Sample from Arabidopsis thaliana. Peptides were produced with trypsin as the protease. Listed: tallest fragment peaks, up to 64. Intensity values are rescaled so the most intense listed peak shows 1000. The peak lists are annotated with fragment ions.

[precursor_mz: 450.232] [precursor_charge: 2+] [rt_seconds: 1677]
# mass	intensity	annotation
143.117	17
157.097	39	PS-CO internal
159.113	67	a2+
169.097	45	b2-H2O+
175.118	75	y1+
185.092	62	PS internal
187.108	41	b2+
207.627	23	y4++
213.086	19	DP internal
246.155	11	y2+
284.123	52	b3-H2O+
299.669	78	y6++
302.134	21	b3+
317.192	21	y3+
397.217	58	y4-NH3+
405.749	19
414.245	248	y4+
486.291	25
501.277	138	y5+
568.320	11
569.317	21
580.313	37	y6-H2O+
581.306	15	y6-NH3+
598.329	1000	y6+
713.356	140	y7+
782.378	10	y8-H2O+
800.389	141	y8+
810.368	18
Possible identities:
1) VSDPSPAAR [0.99]
PTMs: none | Elemental formula: C37H62N12O14 | Calculated monoisotopic mass: 898.4508 Da | Explained intensity: 95% | Bond coverage: 8 of 8 | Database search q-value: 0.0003 | Source protein: Vacuolar-sorting protein BRO1 (BRO1, F4HXZ1) | Location: 60-68 | Species: Arabidopsis thaliana